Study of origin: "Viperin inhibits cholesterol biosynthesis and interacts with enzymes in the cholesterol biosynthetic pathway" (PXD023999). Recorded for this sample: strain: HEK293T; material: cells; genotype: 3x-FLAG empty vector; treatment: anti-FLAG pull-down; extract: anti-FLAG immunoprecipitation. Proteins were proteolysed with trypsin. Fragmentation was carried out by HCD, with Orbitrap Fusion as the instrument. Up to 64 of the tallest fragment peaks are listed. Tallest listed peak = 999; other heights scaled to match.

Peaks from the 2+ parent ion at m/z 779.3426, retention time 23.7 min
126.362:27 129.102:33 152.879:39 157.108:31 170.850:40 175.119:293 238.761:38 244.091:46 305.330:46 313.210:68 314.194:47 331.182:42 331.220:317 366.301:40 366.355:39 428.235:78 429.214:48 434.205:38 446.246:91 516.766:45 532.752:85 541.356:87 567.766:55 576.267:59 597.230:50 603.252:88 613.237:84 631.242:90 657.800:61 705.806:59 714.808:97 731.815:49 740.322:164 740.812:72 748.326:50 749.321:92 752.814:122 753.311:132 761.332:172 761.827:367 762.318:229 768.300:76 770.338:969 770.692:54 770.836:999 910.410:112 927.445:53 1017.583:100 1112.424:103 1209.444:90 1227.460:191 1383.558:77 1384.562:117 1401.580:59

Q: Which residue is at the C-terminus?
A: Arginine, written R.

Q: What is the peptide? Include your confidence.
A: ENYSHHTQDDRR (confidence 0.99)

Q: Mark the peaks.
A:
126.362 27 ?
129.102 33 ?
152.879 39 ?
157.108 31 y(1)-H2O
170.850 40 ?
175.119 293 y(1)
238.761 38 ?
244.091 46 b(2)
305.330 46 ?
313.210 68 y(2)-H2O
314.194 47 y(2)-NH3
331.182 42 ?
331.220 317 y(2)
366.301 40 ?
366.355 39 ?
428.235 78 y(3)-H2O
429.214 48 y(3)-NH3
434.205 38 ?
446.246 91 y(3)
516.766 45 ?
532.752 85 y(8)^2
541.356 87 ?
567.766 55 y(9)-NH3^2
576.267 59 y(9)^2
597.230 50 ?
603.252 88 a(5)
613.237 84 b(5)-H2O
631.242 90 b(5)
657.800 61 y(10)^2
705.806 59 y(11)-H2O^2
714.808 97 y(11)^2
731.815 49 ?
740.322 164 ?
740.812 72 ?
748.326 50 ?
749.321 92 ?
752.814 122 ?
753.311 132 ?
761.332 172 ?
761.827 367 ?
762.318 229 ?
768.300 76 b(6)
770.338 969 p-H2O^2
770.692 54 ?
770.836 999 p-NH3^2
910.410 112 y(7)-NH3
927.445 53 y(7)
1017.583 100 ?
1112.424 103 b(9)
1209.444 90 b(10)-H2O
1227.460 191 b(10)
1383.558 77 b(11)
1384.562 117 b(11) M+1
1401.580 59 ?

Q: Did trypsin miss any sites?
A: No cut occurred after R11, so the count is 1.

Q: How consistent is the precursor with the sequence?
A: The computed m/z is 779.3431; the error is therefore -0.6 ppm.

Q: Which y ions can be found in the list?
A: y1, y2, y3, y7, y8, y9, y10 and y11.